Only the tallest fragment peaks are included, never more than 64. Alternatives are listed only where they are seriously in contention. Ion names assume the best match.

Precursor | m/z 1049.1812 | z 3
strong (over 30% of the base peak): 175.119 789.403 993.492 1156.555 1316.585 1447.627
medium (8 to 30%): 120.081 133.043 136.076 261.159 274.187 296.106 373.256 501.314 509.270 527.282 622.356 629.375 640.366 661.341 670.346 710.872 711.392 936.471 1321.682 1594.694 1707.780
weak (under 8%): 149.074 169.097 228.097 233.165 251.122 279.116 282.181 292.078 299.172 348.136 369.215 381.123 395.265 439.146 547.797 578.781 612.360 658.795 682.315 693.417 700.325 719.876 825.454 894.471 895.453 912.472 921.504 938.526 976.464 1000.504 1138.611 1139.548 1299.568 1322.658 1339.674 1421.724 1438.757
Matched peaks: 175.12 y1+; 274.19 y2+; 373.26 y3+; 501.31 y4+; 629.38 y5+; 789.40 y6+; 936.47 y7+; 993.49 y8+; 1156.56 y9+; 578.78 y9++; 1316.59 y10+; 658.80 y10++; 1447.63 y11+; 1594.69 y12+; 1707.78 y13+; 527.28 b6+; 640.37 b7+; 938.53 b10+; 1138.61 b12+; 1339.67 b14+; 1438.76 b15+; 976.46 y8-NH3+; 1299.57 y10-NH3+; 228.10 b3-H2O+; 509.27 b6-H2O+; 622.36 b7-H2O+; 921.50 b10-NH3+; 1321.68 b14-H2O+; 1322.66 b14-NH3+; 1421.72 b15-NH3+; 169.10 PA internal; 233.17 LF-CO internal; 251.12 FM-CO internal; 261.16 LF internal; 279.12 FM internal; 282.18 PAL internal; 292.08 MC[Carbamidomethyl] internal; 299.17 IAN internal; 369.22 SPAL internal; 381.12 C[Carbamidomethyl]YG internal; 395.27 PALI internal; 439.15 FMC[Carbamidomethyl] internal; 120.08 imm. F; 133.04 imm. C(cam); 136.08 imm. Y
Assignment: GTSPALIANIAENSVLFMC[Carbamidomethyl]YGFC[Carbamidomethyl]QQVVR 99%
Modified residues: carbamidomethylation on C19 and carbamidomethylation on C23 | Theoretical neutral mass: 3144.5195 Da | Mass error: +0.7 ppm | Explained intensity: 86% | From protein: Mitochondrial ornithine transporter 1 (Slc25a15, Q9WVD5) | Location: 66-93 | Protein's organism: Mus musculus | Observed mass: 3144.522 Da | Residues whose order the peaks leave open: G1-L6, A8-I10, A11-E12, N13-S14

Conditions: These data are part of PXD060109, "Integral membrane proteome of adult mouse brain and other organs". The sample analysed here came from Mus musculus. Recorded for this sample: genotype: wild type; material: intestine; extract: integral membrane fraction (carbonate-extracted); time: adult. Cleaved with trypsin.